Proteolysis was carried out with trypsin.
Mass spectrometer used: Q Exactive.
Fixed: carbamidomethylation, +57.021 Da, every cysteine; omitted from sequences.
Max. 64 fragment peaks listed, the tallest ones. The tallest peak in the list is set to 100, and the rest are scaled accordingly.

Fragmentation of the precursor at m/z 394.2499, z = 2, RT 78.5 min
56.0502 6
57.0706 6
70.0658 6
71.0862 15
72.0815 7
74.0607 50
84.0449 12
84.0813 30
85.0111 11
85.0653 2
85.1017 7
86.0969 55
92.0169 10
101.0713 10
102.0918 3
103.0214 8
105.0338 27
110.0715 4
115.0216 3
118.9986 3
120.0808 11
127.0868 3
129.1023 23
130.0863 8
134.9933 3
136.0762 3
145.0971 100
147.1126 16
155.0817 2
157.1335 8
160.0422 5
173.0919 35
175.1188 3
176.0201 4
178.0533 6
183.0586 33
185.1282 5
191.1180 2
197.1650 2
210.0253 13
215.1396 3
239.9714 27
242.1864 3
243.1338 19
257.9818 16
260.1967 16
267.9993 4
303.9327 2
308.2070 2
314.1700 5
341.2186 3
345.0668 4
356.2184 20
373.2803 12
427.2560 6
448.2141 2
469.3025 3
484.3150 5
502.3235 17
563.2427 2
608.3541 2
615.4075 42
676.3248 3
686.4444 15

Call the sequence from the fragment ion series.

The precursor, m/z 394.2499 with charge state 2+, has neutral mass 786.485 Da.

The y series is read from the C-terminus and starts from water plus a proton (19.018):
y1 147.1126: +128.0948 = K
y2 260.1967: +113.0841 = L/I
y3 373.2803: +113.0836 = L/I
y4 502.3235: +129.0432 = E
y5 615.4075: +113.0840 = L/I
y6 686.4444: +71.0369 = A
Beyond the last y ion, up to the whole peptide (MH+): 101.05 = T

Assigned peptide TAIELLK, theoretical mass 786.485 Da. Telling L from I takes more than these masses.

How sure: 99%
Assigned peaks: a1 = 74.06, E-18 immonium = 84.04, K-17 immonium = 84.08, L/I immonium = 86.10, y1-18 = 129.10, y1-17 = 130.09, a2 = 145.10, y1 = 147.11, b2-18 = 155.08, int AI-28 = 157.13, b2 = 173.09, int AI = 185.13, int IE-28 = 215.14, y2-18 = 242.19, int IE = 243.13, y2 = 260.20, y5^2 = 308.21, int AIE = 314.17, int IEL = 356.22, y3 = 373.28, int AIEL = 427.26, int IELL = 469.30, y4-18 = 484.32, y4 = 502.32, y5 = 615.41, y6 = 686.44